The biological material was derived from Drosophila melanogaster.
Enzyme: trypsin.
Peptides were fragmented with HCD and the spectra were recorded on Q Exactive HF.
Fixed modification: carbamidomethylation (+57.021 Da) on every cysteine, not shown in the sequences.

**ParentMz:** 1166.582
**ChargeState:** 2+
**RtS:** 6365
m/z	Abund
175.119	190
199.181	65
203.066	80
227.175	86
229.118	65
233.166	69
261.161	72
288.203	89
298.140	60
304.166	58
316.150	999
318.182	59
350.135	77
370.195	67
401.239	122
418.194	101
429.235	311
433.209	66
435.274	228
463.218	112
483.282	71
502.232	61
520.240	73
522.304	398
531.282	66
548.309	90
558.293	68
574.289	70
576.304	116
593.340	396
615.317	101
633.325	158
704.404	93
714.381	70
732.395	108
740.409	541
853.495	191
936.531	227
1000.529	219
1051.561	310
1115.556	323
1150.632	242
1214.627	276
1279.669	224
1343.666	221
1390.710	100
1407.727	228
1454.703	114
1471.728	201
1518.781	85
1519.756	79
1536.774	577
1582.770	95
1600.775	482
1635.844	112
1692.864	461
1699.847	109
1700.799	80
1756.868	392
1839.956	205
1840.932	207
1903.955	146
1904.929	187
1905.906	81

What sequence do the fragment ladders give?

Precursor m/z 1166.582, charge 2+, neutral mass 2331.149 Da.

The y-ion series, read from the C-terminus, with a start of 19.018 (water plus a proton):
y1 175.119: +156.101 = R
y2 288.203: +113.084 = L/I
y3 435.274: +147.071 = F
y4 522.304: +87.030 = S
y5 593.340: +71.036 = A
y6 740.409: +147.069 = F
y7 853.495: +113.086 = L/I
y8 1000.529: +147.034 = M(+15.99)
y9 1115.556: +115.027 = D
y10 1214.627: +99.071 = V
y11 1343.666: +129.039 = E
y12 1471.728: +128.062 = Q
y13 1600.775: +129.047 = E
y14 1699.847: +99.072 = V
y15 1756.868: +57.021 = G
From the last y ion to the whole peptide (MH+): 575.29 = residues not identified by this step

b ions, from the N-terminus, starting at a proton (1.007):
b2 203.066: +202.059 = a gap consistent with A + M, or D + S
b3 316.150: +113.084 = L/I
b4 429.235: +113.085 = L/I
b5 576.304: +147.069 = F
b6 633.325: +57.021 = G
b7 732.395: +99.070 = V

The steps fix {202.059}LLFGVEQEVDM(ox)LFASFLR, where a mass stands for residues that they leave open. Each L may be isoleucine.

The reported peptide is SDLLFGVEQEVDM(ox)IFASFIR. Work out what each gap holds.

202.059 Da is SD, whose residues add up to 202.059.
Calculated mass 2331.146 Da; observed 2331.149 Da.

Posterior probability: 99%
Assigned peaks:
175.119,y1
199.181,int. LL-CO
203.066,b2
227.175,int. LL
229.118,int. DL
233.166,int. LF-CO
261.161,int. LF
288.203,y2
298.140,b3-H2O
304.166,int. FGV
316.150,b3
318.182,int. LFG
401.239,a4
429.235,b4
433.209,int. FGVE
435.274,y3
522.304,y4
548.309,a5
558.293,b5-H2O
576.304,b5
593.340,y5
615.317,b6-H2O
633.325,b6
704.404,a7
714.381,b7-H2O
732.395,b7
740.409,y6
853.495,y7
936.531,y8-CH4SO
1000.529,y8
1051.561,y9-CH4SO
1115.556,y9
1150.632,y10-CH4SO
1214.627,y10
1279.669,y11-CH4SO
1343.666,y11
1407.727,y12-CH4SO
1454.703,y12-NH3
1471.728,y12
1536.774,y13-CH4SO
1582.770,y13-H2O
1600.775,y13
1635.844,y14-CH4SO
1692.864,y15-CH4SO
1699.847,y14
1756.868,y15